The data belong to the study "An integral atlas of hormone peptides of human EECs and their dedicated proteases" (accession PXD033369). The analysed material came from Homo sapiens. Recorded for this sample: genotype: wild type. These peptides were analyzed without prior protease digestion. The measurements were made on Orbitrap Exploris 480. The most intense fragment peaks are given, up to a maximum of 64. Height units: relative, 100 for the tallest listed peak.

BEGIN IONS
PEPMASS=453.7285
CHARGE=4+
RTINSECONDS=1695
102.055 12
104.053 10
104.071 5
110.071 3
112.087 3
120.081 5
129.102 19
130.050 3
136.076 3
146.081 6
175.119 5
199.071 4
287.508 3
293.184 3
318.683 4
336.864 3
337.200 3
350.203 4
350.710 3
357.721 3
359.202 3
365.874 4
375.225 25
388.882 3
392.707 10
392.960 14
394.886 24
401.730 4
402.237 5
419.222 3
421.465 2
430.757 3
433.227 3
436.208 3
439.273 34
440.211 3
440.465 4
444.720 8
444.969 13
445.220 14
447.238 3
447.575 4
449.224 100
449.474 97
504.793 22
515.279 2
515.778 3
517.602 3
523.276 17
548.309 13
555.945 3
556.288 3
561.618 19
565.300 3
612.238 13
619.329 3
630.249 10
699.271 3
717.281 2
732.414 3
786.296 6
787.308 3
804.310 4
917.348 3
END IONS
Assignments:
175.119 → y1
318.683 → y5 2+
375.225 → y6 2+
439.273 → y7 2+
293.184 → y7 3+
504.793 → y8 2+
336.864 → y8 3+
548.309 → y9 2+
365.874 → y9 3+
394.886 → y10 3+
433.227 → y11 3+
523.276 → y13 3+
392.707 → y13 4+
561.618 → y14 3+
421.465 → y14 4+
630.249 → b5
717.281 → b6
804.310 → b7
619.329 → y5-NH3
732.414 → y6-NH3
430.757 → y7-NH3 2+
612.238 → b5-H2O
699.271 → b6-H2O
786.296 → b7-H2O
917.348 → b8-H2O
102.055 → a1
449.224 → prec-H2O 4+
449.474 → prec-NH3 4+
104.053 → imm M
112.087 → imm R-NH3
120.081 → imm F
337.200 → y8 3+ 13C
392.960 → y13 4+ 13C
Possible peptides:
1) EDNRDSSMKLSFRAR	very high, 99%
Modified residues: none
Formula: C73H122N26O26S
Calculated monoisotopic mass: 1810.8744 Da
Precursor mass error: +5.8 ppm
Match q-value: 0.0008
From protein: Chromogranin-A (CHGA, P10645)
Location: 365-379
Protein's organism: Homo sapiens